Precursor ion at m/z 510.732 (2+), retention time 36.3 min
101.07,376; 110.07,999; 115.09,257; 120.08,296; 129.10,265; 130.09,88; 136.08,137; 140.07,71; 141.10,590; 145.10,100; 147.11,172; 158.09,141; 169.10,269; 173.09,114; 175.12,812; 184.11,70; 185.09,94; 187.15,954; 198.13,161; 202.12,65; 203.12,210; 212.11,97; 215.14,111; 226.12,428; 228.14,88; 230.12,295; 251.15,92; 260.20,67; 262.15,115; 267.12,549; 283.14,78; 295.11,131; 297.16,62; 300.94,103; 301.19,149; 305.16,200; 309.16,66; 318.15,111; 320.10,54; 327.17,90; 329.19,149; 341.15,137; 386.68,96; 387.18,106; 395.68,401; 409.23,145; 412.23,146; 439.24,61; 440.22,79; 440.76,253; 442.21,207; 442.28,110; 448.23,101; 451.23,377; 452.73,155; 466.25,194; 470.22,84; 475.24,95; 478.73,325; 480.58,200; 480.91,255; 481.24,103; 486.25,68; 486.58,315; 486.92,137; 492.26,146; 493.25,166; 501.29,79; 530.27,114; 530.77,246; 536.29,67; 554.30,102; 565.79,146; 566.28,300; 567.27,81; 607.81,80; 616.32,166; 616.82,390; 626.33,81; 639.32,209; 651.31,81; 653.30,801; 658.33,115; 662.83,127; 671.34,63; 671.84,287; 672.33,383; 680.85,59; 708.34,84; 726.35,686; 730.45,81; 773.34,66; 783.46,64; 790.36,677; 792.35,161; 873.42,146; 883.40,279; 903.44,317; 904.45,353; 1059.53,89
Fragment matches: 175.12 y1, 262.15 y2, 409.23 y3, 639.32 y5, 726.35 y6, 873.42 y7, 295.11 b2, 158.09 y1-17, 492.26 y4-18, 493.25 y4-17, 708.34 y6-18, 318.15 b3-64, 267.12 a2, 478.73 parent-64(2+), 120.08 imm(F)
Peptide: M[+15.9949]FSETFSR
Estimated probability: 0.99
Other contenders: none
Matched intensity: 20% | Cleavages seen: 6 of 7 | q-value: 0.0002 | Observed mass: 1019.449 Da
Probably co-isolated: APQTAGVIHSDFER (3+, m/z 509.93): 169.10 b2, 297.16 b3, 451.23 y3, 653.30 y5, 790.36 y6, 903.44 y7, 1059.53 y9

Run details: Sample details: material: bacterial cells; medium: meat simulation medium; time: exponential growth phase. Peptides were produced with trypsin as the protease. Mass spectrometer: Q Exactive HF-X. Fragmentation method: HCD.